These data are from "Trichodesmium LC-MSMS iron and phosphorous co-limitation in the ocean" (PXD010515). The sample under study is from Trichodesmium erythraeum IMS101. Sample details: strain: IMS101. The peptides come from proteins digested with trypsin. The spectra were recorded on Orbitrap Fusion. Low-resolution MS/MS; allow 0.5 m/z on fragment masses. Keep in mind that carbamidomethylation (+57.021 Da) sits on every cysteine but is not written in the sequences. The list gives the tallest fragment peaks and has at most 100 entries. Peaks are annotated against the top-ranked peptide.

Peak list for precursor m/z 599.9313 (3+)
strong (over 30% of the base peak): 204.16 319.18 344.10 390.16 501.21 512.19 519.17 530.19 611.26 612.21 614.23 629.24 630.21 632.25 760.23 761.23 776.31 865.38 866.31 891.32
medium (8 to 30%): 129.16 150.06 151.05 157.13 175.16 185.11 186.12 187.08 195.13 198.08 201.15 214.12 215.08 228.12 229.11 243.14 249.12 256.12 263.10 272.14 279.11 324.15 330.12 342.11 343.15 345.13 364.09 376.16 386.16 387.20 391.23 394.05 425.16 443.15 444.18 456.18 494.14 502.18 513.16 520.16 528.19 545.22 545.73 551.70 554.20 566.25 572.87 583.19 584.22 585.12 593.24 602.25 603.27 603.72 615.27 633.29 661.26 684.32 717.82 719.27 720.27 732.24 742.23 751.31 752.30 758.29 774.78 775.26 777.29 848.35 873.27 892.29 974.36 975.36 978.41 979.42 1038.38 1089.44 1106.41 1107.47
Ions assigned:
m/z 204.16: y2+ +GK
m/z 319.18: y3+ +D
m/z 390.16: y4+ +A
m/z 519.17: y5+ +E
m/z 632.25: y6+ +L
m/z 719.27: y7+ +S
m/z 776.31: y8+ +G
m/z 891.32: y9+ +D
m/z 1038.38: y10+ +M(ox)
m/z 342.11: b3+ +HGF
m/z 443.15: b4+ +T
m/z 530.19: b5+ +S
m/z 629.24: b6+ +V
m/z 760.23: b7+ +M
m/z 187.08: y2-NH3+
m/z 501.21: y5-H2O+
m/z 425.16: b4-H2O+
m/z 611.26: b6-H2O+
m/z 742.23: b7-H2O+
m/z 512.19: b9++ or b5-H2O+
m/z 391.23: y4+ isotope
m/z 444.18: b4+ isotope
m/z 520.16: y5+ isotope
m/z 612.21: b6-H2O+ isotope
m/z 630.21: b6+ isotope
m/z 633.29: y6+ isotope
m/z 720.27: y7+ isotope
m/z 761.23: b7+ isotope
m/z 777.29: y8+ isotope
m/z 892.29: y9+ isotope
Top hit: HGFTSVMM(ox)DGSLEADGK
Match confidence: 98%
Theoretical neutral mass: 1796.7709 Da
Precursor error: +0.6 ppm
Protein's organism: Trichodesmium erythraeum
Order taken from the database: H1-F3, G16-K17